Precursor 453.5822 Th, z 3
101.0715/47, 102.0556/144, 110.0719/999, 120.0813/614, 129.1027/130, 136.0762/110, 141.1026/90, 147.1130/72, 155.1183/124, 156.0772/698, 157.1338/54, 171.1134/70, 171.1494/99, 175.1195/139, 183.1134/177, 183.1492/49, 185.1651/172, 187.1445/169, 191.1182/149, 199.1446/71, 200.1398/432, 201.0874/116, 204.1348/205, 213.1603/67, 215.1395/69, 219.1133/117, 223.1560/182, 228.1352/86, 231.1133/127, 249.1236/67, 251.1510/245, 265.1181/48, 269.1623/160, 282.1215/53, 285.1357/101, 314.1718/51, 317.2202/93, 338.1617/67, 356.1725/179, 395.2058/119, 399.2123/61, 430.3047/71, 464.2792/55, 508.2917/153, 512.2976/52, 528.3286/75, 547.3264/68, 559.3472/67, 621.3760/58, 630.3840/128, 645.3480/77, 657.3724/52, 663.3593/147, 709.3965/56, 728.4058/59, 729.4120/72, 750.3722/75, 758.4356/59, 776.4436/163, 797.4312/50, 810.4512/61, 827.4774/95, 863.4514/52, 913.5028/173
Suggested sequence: NLAFHLSGHILH
Confidence: 0.99
Modifications: none
Chemical formula: C63H95N19O15
Calculated mass: 1357.7255 Da
Precursor error: -0.5 ppm
Share of listed intensity explained: 52%
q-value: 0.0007
Ions assigned:
mz,ion
110.0719,imm(H)
120.0813,imm(F)
156.0772,y1
191.1182,int AF-CO
200.1398,a2
219.1133,int AF
228.1352,b2
251.1510,y2-H2O
269.1623,y2
282.1215,int SGH
285.1357,int FH
356.1725,int AFH
395.2058,int HLSG
645.3480,y6-H2O
663.3593,y6
758.4356,y7-H2O
776.4436,y7
913.5028,y8

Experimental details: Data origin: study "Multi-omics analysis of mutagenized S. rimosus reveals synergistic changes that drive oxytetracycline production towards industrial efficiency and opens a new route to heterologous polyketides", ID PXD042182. The biological source of the sample is Streptomyces rimosus subsp. rimosus. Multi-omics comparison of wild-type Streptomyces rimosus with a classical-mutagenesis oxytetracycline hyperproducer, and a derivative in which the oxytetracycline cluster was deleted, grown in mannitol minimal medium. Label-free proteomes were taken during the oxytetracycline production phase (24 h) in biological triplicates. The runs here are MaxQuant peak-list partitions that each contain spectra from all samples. The sample: material: cells. The peptides result from digestion with trypsin. Instrument for these spectra: Q Exactive HF. Processing: isotope clusters collapsed and converted to charge 1; other peaks left as measured.